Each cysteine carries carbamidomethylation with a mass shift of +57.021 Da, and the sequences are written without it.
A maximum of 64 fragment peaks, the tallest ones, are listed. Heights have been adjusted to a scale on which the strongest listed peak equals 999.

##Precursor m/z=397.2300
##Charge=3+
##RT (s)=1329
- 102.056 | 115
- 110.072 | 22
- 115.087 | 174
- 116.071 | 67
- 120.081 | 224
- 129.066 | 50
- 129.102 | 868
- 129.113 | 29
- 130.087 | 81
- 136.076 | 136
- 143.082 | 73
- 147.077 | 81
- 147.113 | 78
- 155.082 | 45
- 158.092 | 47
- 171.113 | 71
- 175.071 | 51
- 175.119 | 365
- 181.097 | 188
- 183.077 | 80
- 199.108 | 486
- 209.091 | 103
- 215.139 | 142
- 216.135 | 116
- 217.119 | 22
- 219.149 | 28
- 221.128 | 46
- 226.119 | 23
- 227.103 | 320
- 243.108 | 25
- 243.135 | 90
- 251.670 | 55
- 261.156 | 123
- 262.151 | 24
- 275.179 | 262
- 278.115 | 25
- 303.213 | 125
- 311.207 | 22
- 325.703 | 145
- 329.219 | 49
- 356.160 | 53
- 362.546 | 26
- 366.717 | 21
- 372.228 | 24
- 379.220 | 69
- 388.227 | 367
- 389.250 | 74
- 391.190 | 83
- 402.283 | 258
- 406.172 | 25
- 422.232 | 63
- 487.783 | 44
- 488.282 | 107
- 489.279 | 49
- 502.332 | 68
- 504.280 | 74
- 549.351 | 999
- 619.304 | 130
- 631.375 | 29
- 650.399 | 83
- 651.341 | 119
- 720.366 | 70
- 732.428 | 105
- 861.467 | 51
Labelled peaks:
147.113  y1 +K
261.156  y2 +N
389.250  y3 +K
502.332  y4 +I
251.670  y4(2+)
631.375  y5 +E
732.428  y6 +T
366.717  y6(2+)
861.467  y7 +E
487.783  y8(2+) +I
216.135  b2 +SK
329.219  b3 +I
129.102  y1-18
130.087  y1-17
372.228  y3-17
422.232  y7-18(2+)
199.108  b2-17
311.207  b3-18
102.056  Imm-E
Best hit: SKIETEIKNK
Confidence: 0.99
Also possible: -
Mods: none
Molecular formula: C51H92N14O18
Calculated monoisotopic mass: 1188.6714 Da
Precursor error: -2.7 ppm
Taxon: Homo sapiens
Observed mass: 1188.668 Da

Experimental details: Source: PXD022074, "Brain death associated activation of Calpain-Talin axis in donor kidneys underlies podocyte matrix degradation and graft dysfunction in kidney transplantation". organism=Homo sapiens. The peptides result from digestion with trypsin. Acquisition instrument: Q Exactive HF.